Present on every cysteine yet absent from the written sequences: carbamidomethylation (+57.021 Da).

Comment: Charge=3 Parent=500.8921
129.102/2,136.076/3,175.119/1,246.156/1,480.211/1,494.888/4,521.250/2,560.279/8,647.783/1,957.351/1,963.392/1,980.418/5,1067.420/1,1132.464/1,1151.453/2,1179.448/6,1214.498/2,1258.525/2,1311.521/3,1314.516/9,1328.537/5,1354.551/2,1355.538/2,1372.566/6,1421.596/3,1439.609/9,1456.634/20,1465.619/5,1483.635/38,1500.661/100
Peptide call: KNFYFLEMNTR + a calcium ion in place of two protons (+37.947 Da) (site open)
ID confidence: 40%
Could also be: something unlisted [60%]
Observed mass: 1499.654 Da
Ion assignments: 136.076 imm. Y, 175.119 y1, 494.888 precursor-H2O+++, 521.250 y4, 963.392 b7-NH3, 980.418 b7, 1258.525 y9, 1354.551 y10-H2O, 1355.538 y10-NH3, 1372.566 y10, 1500.661 precursor

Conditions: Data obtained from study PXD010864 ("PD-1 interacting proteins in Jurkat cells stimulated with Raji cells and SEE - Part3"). Sample source (organism): Homo sapiens. Recorded for this sample: strain: Jurkat T cells with Raji B cells; material: cell lysate; extract: Strep-Tactin affinity purification of PD-1 complexes. Proteolysis was carried out with trypsin. The spectra were recorded on Orbitrap Fusion Lumos. These are deconvoluted peaks, so an ion of higher charge, the precursor included, can appear at its 1+ m/z.